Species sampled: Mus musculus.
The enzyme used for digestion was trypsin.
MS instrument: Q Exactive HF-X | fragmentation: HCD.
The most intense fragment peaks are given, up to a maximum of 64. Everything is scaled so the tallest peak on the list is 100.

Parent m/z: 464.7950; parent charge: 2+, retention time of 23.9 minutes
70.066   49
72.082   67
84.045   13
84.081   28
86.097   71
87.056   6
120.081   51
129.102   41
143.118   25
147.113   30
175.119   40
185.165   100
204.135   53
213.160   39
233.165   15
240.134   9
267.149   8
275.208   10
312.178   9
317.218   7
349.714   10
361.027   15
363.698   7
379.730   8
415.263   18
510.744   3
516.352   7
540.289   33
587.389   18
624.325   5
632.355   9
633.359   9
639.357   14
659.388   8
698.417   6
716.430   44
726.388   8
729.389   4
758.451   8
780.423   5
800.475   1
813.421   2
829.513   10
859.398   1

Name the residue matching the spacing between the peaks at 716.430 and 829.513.
With a residue mass of 113.084, leucine or isoleucine (L/I) matches the gap of 113.083.

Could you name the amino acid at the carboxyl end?
Lysine, symbol K.

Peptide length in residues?
8 residues long.

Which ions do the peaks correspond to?
72.082 [immonium V], 84.045 [immonium E-H2O], 84.081 [immonium K-NH3], 86.097 [immonium L/I], 129.102 [y(1)-H2O], 147.113 [y(1)], 185.165 [a(2)], 213.160 [b(2)], 275.208 [y(2)], 349.714 [y(6)-H2O++], 415.263 [y(7)++], 516.352 [y(4)], 587.389 [y(5)], 698.417 [y(6)-H2O], 716.430 [y(6)], 829.513 [y(7)]

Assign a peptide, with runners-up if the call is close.
VLEAIQKK
Probability correct: 0.99

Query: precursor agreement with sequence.
Calculation gives m/z 464.7949, hence an error of +0.1 ppm.

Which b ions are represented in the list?
b2.

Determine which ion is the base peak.
The identity of the m/z 185.165 peak is a(2): the first 2 residues (VL), charge 1+, minus CO.

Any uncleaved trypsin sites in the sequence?
Missed after K7; count 1.